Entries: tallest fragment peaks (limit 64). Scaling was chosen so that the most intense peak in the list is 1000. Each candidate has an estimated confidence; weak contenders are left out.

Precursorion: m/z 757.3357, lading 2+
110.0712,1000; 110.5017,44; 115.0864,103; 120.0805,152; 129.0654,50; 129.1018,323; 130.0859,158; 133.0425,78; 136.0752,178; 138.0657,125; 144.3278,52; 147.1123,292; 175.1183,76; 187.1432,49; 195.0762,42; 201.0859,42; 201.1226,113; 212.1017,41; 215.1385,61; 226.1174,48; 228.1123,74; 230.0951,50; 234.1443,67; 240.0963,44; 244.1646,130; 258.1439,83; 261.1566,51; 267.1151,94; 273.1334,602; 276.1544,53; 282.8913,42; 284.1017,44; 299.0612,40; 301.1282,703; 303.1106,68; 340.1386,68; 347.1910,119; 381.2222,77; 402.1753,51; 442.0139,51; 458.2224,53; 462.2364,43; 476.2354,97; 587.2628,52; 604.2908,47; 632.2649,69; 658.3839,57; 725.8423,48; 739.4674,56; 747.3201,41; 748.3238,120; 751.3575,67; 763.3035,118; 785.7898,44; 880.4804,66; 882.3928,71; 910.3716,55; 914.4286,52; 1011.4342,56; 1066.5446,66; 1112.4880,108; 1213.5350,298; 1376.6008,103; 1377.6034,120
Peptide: HYTTEMFQEAEK, confident, 99%
Mods: none; Chemical formula: C66H96N16O23S; Mass error: +0.9 ppm; Bonds covered: 11 of 11; Neutral mass: 1512.657 Da; Stretches of unproven order: none
Assigned peaks: imm(H) 110.0712; b2 301.1282; a2 273.1334; y1-18 129.1018; y10 1213.5350; y1 147.1123; imm(Y) 136.0752; y1-17 130.0859; imm(F) 120.0805; precursor-18^2+ 748.3238; y11 isotope 1377.6034; y3 347.1910; b6 763.3035; y9 1112.4880; y11 1376.6008; y4 476.2354; y2-18 258.1439; y7 882.3928; b5 632.2649; y6 751.3575; y8 1011.4342; b7 910.3716; y2 276.1544; y4-18 458.2224; y5-17 587.2628; b3 402.1753; y5 604.2908; int. EA 201.0859

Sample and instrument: The material is from Sparus aurata. The sample: material: skin mucus; treatment: hypoxia. Proteolysis was carried out with trypsin. Run on Q Exactive.